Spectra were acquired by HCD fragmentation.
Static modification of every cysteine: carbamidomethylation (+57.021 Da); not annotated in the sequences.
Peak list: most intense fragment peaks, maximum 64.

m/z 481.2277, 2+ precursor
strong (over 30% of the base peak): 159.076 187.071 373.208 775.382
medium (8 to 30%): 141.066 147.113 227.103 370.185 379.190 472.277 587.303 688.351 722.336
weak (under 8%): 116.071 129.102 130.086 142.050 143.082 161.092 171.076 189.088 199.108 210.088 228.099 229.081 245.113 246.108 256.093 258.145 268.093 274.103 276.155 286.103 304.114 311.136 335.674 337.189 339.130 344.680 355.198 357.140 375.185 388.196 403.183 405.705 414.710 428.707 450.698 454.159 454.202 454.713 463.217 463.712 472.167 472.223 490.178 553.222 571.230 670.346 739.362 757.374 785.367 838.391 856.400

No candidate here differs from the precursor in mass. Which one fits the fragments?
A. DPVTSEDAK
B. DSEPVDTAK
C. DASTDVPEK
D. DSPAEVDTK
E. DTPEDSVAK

Final answer: C, DASTDVPEK.

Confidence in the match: high
Peak identities: 129.102 = y1-H2O, 130.086 = y1-NH3, 147.113 = y1, 159.076 = a2, 161.092 = internal-ST-CO, 171.076 = internal-ST-H2O, 187.071 = b2, 189.088 = internal-ST, 199.108 = internal-PE-CO, 227.103 = internal-PE, 246.108 = a3, 256.093 = b3-H2O, 258.145 = y2-H2O, 274.103 = b3, 276.155 = y2, 286.103 = internal-STD-H2O, 304.114 = internal-STD, 335.674 = y6-H2O^2, 344.680 = y6^2, 355.198 = y3-H2O, 357.140 = b4-H2O, 373.208 = y3, 379.190 = y7-H2O^2, 388.196 = y7^2, 403.183 = internal-STDV, 414.710 = y8-H2O^2, 472.167 = b5-H2O, 472.223 = precursor-H2O^2, 472.277 = y4, 490.178 = b5, 571.230 = b6-H2O, 587.303 = y5, 670.346 = y6-H2O, 688.351 = y6, 757.374 = y7-H2O, 775.382 = y7